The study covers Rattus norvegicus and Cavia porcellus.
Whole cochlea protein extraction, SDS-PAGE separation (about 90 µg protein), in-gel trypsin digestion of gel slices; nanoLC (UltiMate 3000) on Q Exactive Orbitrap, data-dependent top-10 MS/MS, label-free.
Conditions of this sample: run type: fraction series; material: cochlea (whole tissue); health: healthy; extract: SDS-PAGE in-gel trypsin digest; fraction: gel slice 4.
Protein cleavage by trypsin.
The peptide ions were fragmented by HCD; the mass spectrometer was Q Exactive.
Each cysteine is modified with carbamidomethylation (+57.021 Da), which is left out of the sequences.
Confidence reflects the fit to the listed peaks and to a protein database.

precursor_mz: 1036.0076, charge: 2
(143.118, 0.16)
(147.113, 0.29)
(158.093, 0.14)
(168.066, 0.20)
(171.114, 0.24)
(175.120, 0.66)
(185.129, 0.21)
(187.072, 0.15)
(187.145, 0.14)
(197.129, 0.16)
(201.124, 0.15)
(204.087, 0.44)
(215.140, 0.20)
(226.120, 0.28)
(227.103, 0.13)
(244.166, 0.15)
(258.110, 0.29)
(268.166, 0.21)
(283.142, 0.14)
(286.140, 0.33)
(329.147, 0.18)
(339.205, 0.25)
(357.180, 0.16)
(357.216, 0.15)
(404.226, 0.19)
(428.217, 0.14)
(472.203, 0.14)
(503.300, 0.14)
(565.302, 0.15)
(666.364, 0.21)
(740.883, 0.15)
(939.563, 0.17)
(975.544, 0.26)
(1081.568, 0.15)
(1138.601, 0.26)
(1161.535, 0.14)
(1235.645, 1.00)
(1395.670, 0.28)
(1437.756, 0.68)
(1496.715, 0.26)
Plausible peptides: {"AVDAAFTCPGSSQLYVTAGR": "firm"}
Formula: C89H139N25O30S; Source protein: Hemopexin (HPX, H0VDI5); Taxon: Cavia porcellus; Precursor neutral mass: 2070.001 Da; Order taken from the database: A1-V2, S11-L14, T17-G19
Assigned peaks: y1 = 175.120, y4 = 404.226, y5 = 503.300, y6 = 666.364, y10 = 1081.568, y11 = 1138.601, y12 = 1235.645, y13 = 1395.670, y14 = 1496.715, b2 = 171.114, b3 = 286.140, b4 = 357.180, b5 = 428.217, y1-NH3 = 158.093, a2 = 143.118, internal DA = 187.072, internal VT = 201.124, internal DAA = 258.110, internal PGSS = 329.147